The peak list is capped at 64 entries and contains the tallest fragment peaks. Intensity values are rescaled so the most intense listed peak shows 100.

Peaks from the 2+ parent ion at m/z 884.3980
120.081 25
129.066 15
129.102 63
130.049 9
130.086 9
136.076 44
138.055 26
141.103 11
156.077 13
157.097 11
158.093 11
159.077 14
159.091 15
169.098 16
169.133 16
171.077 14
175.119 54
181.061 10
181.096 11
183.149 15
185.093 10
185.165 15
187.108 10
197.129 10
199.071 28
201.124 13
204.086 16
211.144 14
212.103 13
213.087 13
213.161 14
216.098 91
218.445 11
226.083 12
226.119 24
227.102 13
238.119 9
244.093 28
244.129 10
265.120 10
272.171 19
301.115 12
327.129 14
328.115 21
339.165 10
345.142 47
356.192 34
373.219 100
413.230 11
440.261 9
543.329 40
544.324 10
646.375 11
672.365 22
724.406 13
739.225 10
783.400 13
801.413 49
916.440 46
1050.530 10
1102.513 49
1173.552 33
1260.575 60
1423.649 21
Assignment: TNEYSAWDEEGLPTR
Assignment confidence: 50%
Runners-up: TNEYSAWDEEGIPTR 50%
I/L variants: identical fragment masses.
Fragment assignments, taking the likeliest candidate: y3 at 373.219; b2 at 216.098; y11 at 1260.575; y1 at 175.119; y9 at 1102.513; y7 at 801.413; b3 at 345.142; y8 at 916.440; Y immonium at 136.076; y5 at 543.329; y3-NH3 at 356.192; y10 at 1173.552; int NE at 244.093; b2-NH3 at 199.071; y6 at 672.365; b3-NH3 at 328.115; y12 at 1423.649; W immonium at 159.091; int LP-CO at 183.149; int LP at 211.144; b3-H2O at 327.129; int SA at 159.077; y7-H2O at 783.400; int NE-H2O at 226.083; y1-NH3 at 158.093

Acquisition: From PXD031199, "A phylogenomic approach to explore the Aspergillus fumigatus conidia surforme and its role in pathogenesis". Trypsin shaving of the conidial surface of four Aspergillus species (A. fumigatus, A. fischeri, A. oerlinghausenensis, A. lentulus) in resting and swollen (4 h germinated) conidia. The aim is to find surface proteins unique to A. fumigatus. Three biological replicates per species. The sample: material: conidial surface peptides (trypsin shaving); medium: potato dextrose agar. Proteolysis: trypsin. MS/MS acquired on Q Exactive HF.